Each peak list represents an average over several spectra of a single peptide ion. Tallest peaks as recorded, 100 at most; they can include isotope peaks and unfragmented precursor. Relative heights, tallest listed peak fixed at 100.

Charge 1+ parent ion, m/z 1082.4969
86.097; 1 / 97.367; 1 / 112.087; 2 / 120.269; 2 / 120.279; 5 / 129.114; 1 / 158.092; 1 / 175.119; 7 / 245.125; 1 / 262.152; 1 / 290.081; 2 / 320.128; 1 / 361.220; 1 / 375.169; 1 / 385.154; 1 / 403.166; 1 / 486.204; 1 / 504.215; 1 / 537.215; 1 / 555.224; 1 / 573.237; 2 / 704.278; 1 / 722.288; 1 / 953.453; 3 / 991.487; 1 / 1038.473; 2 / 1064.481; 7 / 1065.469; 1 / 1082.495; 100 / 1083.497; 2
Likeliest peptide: EC(+57.02)ITSMVSR
Match probability: 0.99
Not ruled out: none in contention
PTMs: carbamidomethylation on C2
Calculated mass: 1081.4896 Da
Share of listed intensity explained: 90%
Backbone bonds with an ion: 7 of 8
Protein match: Protein-export protein SecB (secB, P0AG86)
Species: Escherichia coli
Residues the ladder does not order: S5-M6
Peak identities: y1+ +R (175.12), y2+ +S (262.15), y3+ +V (361.22), y8+ (953.45), b2+ +EC(+57.02) (290.08), b3+ +I (403.17), b4+ +T (504.22), b6+ +SM (722.29), b4-H2O+ (486.20), b5-H2O+ (573.24), b6-H2O+ (704.28), a3+ (375.17), precursor-H2O+ (1064.48), precursor-NH3+ (1065.47), precursor+ (1082.50), internal TSM (320.13), imm(L/I) (86.10), imm(R-NH3) (112.09), imm(R) (129.11), precursor+ isotope (1083.50)

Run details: The material is from Escherichia coli. Fragmentation method: HCD.